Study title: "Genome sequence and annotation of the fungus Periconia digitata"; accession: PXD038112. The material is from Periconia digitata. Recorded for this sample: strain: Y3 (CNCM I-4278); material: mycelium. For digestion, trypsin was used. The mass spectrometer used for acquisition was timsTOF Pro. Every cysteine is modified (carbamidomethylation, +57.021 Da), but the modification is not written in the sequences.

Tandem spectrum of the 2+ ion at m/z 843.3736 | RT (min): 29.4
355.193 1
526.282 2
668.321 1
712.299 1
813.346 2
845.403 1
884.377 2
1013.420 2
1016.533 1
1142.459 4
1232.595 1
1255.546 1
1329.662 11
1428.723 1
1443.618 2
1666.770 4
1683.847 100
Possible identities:
- ELTSIEEATEFCEK (high)
Mods: only the fixed ones; Elemental formula: C71H112N16O29S; Share of listed intensity explained: 12%; Backbone bonds with an ion: 7 of 13; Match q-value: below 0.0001; From protein: Pyrimidine-specific carbamoyl phosphate synthase-aspartate carbamoyl transferase (PDIGIT_LOCUS124, A0A9W4XFX6); Position in protein: 1118-1131; Residues the ladder does not order: E1-L2, T3-S4, E10-K14
Fragment annotation:
* 526.282 = b_5-H2O
* 712.299 = y_5
* 813.346 = y_6
* 884.377 = y_7
* 1013.420 = y_8
* 1142.459 = y_9
* 1255.546 = y_10
* 1443.618 = y_12